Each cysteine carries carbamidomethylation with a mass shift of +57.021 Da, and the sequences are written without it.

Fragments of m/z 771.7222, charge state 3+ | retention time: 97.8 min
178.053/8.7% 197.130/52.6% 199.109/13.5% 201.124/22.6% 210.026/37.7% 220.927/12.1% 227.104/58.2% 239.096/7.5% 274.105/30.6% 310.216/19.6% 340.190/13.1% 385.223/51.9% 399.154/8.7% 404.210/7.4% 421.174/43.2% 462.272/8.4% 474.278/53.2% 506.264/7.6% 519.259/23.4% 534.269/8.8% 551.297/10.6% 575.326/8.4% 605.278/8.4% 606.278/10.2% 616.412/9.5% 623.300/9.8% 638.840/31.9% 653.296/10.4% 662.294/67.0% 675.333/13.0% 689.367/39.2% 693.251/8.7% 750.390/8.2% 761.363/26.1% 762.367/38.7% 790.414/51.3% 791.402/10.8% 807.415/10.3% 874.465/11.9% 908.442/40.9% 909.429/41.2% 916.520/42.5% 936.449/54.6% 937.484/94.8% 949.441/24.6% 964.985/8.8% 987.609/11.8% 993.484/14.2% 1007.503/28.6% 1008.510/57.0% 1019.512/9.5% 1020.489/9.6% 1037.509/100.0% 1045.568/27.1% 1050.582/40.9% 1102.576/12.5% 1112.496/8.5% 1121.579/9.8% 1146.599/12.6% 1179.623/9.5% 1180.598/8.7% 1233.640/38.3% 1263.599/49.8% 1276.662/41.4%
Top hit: DLRPGPNGETPEIFTNTPMVK, 0.99
PTMs: none
Elemental formula: C101H161N27O33S
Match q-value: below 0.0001
Residues the ladder does not order: D1-R3, P4-N7, P18-K21
What each peak is: 199.109 (internal TP), 201.124 (a2), 227.104 (internal PE), 340.190 (internal PEI), 385.223 (b3), 404.210 (b8^2), 474.278 (y4), 519.259 (b10^2), 575.326 (y5), 623.300 (b12-H2O^2), 638.840 (y11^2), 689.367 (y6), 750.390 (b7), 762.367 (b14^2), 790.414 (y7), 807.415 (b8), 936.449 (b9), 937.484 (y8), 964.985 (y18^2), 1020.489 (b10-NH3), 1037.509 (b10), 1050.582 (y9), 1179.623 (y10), 1263.599 (b12), 1276.662 (y11)
Probable second peptide in the scan: SGEFIVFVGPSGCGK [z=2] - 274.105 (b3), 421.174 (b4), 605.278 (y6), 662.294 (y7), 761.363 (y8), 1007.503 (y10)

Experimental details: Protein cleavage by trypsin. Measured on Q Exactive.